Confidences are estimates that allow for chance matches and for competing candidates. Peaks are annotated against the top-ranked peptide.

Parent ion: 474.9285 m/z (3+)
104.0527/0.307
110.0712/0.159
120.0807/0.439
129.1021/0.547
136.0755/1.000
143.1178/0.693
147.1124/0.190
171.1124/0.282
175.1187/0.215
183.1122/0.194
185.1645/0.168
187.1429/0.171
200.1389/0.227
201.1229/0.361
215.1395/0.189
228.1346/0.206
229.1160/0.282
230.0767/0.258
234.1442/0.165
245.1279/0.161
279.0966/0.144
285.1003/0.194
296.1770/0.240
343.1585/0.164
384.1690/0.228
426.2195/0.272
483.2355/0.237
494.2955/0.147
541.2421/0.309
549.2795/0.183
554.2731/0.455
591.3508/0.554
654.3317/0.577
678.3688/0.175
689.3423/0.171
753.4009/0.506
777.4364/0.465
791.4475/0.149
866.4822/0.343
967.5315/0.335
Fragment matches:
- 110.0712: immonium H
- 175.1187: y1
- 201.1229: a2
- 229.1160: b2
- 343.1585: b3
- 426.2195: y3
- 541.2421: y4
- 654.3317: y5
- 753.4009: y6
- 866.4822: y7
- 967.5315: y8
Proposed sequence: LDNLTLVIDHNR (confidence 99%)
PTMs: none; Elemental formula: C61H103N19O20; Cleavages seen: 9 of 11; Precursor neutral mass: 1421.764 Da
Likely also present: M(+15.99)HVVAYDPFLSK (3+), giving y1 147.1124, y2 234.1442, b2 285.1003, b3 384.1690, b4 483.2355, y4 494.2955, b5 554.2731, y5 591.3508

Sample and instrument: The protease used was trypsin. Acquisition details: instrument Orbitrap Exploris 480, fragmentation HCD.